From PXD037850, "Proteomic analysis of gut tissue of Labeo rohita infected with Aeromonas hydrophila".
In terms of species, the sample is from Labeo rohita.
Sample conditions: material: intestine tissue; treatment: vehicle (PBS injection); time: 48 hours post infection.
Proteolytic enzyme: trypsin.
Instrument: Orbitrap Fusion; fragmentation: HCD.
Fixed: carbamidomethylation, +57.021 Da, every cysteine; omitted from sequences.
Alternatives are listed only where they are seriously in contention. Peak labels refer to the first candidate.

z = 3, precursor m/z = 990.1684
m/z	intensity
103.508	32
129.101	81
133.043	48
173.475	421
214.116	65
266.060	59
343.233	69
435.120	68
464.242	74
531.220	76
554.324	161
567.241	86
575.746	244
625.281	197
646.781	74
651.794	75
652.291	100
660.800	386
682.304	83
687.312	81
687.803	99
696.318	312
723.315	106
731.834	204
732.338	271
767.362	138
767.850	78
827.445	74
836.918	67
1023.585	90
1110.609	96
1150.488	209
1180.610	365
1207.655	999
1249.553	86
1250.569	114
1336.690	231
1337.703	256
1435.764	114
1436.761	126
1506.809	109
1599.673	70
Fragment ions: y3 +PVK = 343.233, y5 +PN = 554.324, y8 +TTA = 827.445, y10 +PV = 1023.585, y11 +S = 1110.609, y12 +P = 1207.655, y13 +E = 1336.690, y14 +V = 1435.764, y15 +A = 1506.809, b12 = 1150.488, b12++ = 575.746, b13 +V = 1249.553, b13++ = 625.281, b14++ +A = 660.800, b15++ +A = 696.318, b16++ +A = 731.834, b17++ +A = 767.362, y1-H2O = 129.101, b11-H2O++ = 531.220, b12-NH3++ = 567.241, b14-H2O++ = 651.794, b14-NH3++ = 652.291, b15-H2O++ = 687.312, b15-NH3++ = 687.803, b16-NH3++ = 723.315, internal AAA = 214.116, b16++ isotope = 732.338, y13 isotope = 1337.703, y14 isotope = 1436.761
Candidates:
- KSENNSSSSSAAVAAAAVEPSPVTTAPNPVK - probable, 90%
Matched intensity: 77%
Bond coverage: 13 of 30
Precursor neutral mass: 2967.483 Da